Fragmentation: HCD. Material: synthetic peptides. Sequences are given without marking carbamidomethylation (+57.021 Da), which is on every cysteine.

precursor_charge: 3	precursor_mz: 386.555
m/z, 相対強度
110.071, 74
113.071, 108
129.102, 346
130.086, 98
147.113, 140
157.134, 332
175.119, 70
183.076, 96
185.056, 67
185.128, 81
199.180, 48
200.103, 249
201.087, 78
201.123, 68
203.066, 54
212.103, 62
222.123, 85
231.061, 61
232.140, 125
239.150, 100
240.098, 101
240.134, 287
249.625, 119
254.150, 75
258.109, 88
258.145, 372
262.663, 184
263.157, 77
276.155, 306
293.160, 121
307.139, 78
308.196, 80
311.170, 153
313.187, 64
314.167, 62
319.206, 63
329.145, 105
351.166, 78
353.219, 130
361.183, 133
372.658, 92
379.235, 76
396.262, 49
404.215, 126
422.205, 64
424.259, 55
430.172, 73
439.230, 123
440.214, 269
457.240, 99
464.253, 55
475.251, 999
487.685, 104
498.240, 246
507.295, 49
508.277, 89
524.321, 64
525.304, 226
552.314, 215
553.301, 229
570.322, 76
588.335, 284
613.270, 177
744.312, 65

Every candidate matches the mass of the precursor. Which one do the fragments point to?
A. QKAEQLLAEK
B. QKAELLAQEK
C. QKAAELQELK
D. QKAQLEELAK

Option B. Ion types: b and y; matched: 3 for A, 7 for B, 1 for C and 1 for D.

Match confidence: high
Fragment ions: 129.102 -> y1-H2O; 130.086 -> y1-NH3; 147.113 -> y1; 157.134 -> int LA-CO; 183.076 -> int AE-H2O; 185.128 -> int LA; 200.103 -> int AQ; 201.087 -> int AE; 239.150 -> b2-H2O; 240.098 -> int QE-H2O; 240.134 -> b2-NH3; 258.109 -> int QE; 258.145 -> y2-H2O; 276.155 -> y2; 311.170 -> b3-NH3; 313.187 -> int LAQ; 329.145 -> int AQE; 404.215 -> y3; 439.230 -> b4-H2O; 440.214 -> b4-NH3; 457.240 -> b4; 475.251 -> y4; 552.314 -> b5-H2O; 553.301 -> b5-NH3; 570.322 -> b5; 588.335 -> y5